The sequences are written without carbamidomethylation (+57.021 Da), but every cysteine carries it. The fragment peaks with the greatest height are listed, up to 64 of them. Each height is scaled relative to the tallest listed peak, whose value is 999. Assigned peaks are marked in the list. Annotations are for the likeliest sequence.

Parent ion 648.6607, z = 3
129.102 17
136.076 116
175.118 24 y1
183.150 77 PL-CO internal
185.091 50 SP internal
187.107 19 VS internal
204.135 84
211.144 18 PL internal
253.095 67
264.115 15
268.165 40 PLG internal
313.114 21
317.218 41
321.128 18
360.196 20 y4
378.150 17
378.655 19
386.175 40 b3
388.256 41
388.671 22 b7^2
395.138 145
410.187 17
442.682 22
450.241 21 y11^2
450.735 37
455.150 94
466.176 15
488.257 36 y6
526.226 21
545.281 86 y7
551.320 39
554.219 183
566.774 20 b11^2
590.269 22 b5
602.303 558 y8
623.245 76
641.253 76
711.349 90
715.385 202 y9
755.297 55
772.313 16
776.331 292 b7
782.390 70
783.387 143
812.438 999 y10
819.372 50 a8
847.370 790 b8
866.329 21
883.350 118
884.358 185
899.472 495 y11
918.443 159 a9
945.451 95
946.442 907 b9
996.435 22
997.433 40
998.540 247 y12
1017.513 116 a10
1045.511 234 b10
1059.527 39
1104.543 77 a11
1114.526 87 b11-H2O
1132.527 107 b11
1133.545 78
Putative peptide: RNDGFGEAVVSPLGGGAGGAR
Est. probability: 99%
Modified residues: none
Precursor error: -0.3 ppm
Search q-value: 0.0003
Source protein: Nucleoprotein TPR (LOC113495827, A0A7E5VQQ7)
Protein positions: 2097-2117
Species: Trichoplusia ni
Measured neutral mass: 1942.960 Da

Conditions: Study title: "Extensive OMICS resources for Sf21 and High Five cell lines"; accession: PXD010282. Organisms in this study: Spodoptera frugiperda and Trichoplusia ni. Experimental condition: strain: High Five; material: cells; extract: tryptic peptides, high pH reversed-phase prefractionated; method: MaxQuant Andromeda peak list, HCD FTMS. The digest was prepared with trypsin. The peak lists were processed by MaxQuant, which moves fragments of known charge to their 1+ m/z.